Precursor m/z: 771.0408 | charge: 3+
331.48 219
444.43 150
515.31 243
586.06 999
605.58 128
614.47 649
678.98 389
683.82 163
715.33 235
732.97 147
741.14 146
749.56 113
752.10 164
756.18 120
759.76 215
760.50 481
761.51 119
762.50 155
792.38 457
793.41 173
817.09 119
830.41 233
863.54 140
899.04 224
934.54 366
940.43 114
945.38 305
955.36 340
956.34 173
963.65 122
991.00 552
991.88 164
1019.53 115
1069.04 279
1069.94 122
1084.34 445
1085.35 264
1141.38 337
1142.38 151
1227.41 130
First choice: YRVEMLYEGPQDDEAALGVR
Probability: 0.99
Modifications: none
Monoisotopic mass: 2310.0950 Da
Precursor error: +2.4 ppm
Explained intensity: 81%
Bonds covered: 14 of 19
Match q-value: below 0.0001
Observed mass: 2310.101 Da
Peak annotations:
mz,ion
444.43,y4
515.31,y5
715.33,y7
830.41,y8
945.38,y9
1227.41,y12
614.47,y12(2+)
678.98,y13(2+)
760.50,y14(2+)
817.09,y15(2+)
792.38,b6
955.36,b7
1084.34,b8
1141.38,b9
683.82,b11(2+)
741.14,b12(2+)
863.54,b14(2+)
899.04,b15(2+)
934.54,b16(2+)
991.00,b17(2+)
1019.53,b18(2+)
1069.04,b19(2+)
586.06,y11(2+) or y6
793.41,b6 13C
956.34,b7 13C
1085.35,b8 13C
1142.38,b9 13C

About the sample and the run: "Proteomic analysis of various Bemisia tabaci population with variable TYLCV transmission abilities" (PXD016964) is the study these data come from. Taxon: Bemisia tabaci. Recorded for this sample: material: whole adult insects; medium: cotton seedlings. The protease used was trypsin. Analysis was carried out on LTQ Orbitrap Velos. MS2 resolution: low (0.5 m/z tolerance).